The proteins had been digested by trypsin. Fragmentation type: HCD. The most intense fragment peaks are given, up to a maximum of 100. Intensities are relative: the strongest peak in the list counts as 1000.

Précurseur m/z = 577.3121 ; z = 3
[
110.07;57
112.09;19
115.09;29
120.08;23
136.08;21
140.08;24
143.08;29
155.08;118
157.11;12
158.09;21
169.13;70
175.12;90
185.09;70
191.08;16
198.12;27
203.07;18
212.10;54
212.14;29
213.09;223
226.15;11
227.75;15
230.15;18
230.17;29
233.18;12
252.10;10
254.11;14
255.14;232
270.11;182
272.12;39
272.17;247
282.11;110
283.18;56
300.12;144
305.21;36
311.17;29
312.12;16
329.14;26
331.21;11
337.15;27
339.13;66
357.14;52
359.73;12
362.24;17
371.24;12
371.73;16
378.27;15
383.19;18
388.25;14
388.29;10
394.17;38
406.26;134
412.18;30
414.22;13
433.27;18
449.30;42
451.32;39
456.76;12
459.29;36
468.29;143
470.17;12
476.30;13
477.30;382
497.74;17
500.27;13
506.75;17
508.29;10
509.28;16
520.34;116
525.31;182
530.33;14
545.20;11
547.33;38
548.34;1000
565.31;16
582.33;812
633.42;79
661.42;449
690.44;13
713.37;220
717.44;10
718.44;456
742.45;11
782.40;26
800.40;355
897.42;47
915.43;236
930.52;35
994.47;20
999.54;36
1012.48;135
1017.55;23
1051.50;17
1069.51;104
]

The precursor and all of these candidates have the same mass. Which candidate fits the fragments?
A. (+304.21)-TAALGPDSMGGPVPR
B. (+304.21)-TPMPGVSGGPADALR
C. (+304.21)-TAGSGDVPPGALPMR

A: (+304.21)-TAALGPDSMGGPVPR. Matches among the b and y ions: 19 for A, 4 for B and 3 for C.

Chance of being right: 0.99
Labelled peaks: 548.34: b3; 582.33: y6; 718.44: b5; 661.42: b4; 477.30: b2; 800.40: y8; 272.17: y2; 915.43: y9; 255.14: y2-NH3; 213.09: internal-PD; 713.37: y7; 270.11: internal-GPD; 525.31: y5; 300.12: internal-PDS; 468.29: y4; 1012.48: y10; 406.26: b1; 155.08: internal-GP; 520.34: a3; 282.11: internal-PDS-H2O; 1069.51: y11; 175.12: y1; 633.42: a4; 185.09: internal-PD-CO; 212.10: internal-GGP; 357.14: internal-GPDS; 897.42: y9-H2O; 449.30: a2; 305.21: cleaved tag; 459.29: b2-H2O; 999.54: b8-H2O; 930.52: b7; 115.09: internal-AA-CO; 311.17: internal-GGPV; 143.08: internal-AA; 782.40: y8-H2O; 1017.55: b8; 158.09: y1-NH3; 994.47: y10-H2O; 112.09: Imm-R-NH3; 203.07: internal-DS; 383.19: internal-LGPD; 506.75: y10^2; 1051.50: y11-H2O; 497.74: y10-H2O^2; 565.31: y6-NH3; 378.27: a1; 530.33: b3-H2O; 690.44: a5; 157.11: y1-H2O; 371.24: y3; 545.20: internal-PDSMGG; 508.29: y5-NH3